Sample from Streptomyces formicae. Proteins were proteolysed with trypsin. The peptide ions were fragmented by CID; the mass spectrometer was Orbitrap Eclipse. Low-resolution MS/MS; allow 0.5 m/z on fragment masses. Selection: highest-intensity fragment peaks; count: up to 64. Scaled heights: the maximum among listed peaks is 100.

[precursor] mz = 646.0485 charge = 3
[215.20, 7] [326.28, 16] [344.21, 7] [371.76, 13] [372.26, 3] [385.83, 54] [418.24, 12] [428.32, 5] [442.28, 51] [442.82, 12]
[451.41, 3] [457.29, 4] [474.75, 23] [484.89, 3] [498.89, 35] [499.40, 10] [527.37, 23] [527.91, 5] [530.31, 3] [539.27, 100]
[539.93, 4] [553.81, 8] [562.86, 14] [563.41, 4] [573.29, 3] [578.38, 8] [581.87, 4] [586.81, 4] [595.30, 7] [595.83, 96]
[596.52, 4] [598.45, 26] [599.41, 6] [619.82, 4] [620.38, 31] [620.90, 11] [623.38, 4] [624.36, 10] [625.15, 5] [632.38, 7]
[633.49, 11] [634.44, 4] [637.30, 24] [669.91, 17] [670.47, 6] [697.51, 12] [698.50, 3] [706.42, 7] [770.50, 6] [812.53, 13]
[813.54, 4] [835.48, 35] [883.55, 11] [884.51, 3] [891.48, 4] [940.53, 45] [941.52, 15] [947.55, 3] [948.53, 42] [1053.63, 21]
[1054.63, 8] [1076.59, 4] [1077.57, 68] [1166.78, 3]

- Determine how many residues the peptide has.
  It contains 16 residues.

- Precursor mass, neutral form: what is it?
  1935.124 Da, obtained as 3 × (m/z − 1.00728).

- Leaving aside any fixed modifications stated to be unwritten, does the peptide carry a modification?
  Yes, it is modified: a TMTpro tag on the N-terminus.

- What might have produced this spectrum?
  (tmtpro)-IASGHLLGADVPVNLR, probability 99%

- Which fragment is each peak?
  b5^2 = 385.83, b1 = 418.24, y8^2 or b6^2 = 442.28, b7^2 = 498.89, y10^2 or b8^2 = 527.37, b9-H2O^2 = 553.81, b9^2 = 562.86, y5 = 598.45, y5+i = 599.41, b10^2 = 620.38, b4 = 633.49, b4+i = 634.44, b11^2 = 669.91, y6 = 697.51, y6+i = 698.50, b5 = 770.50, y7 = 812.53, y7+i = 813.54, y8 or b6 = 883.55, y9 = 940.53, y9+i = 941.52, y10 or b8 = 1053.63, y11 = 1166.78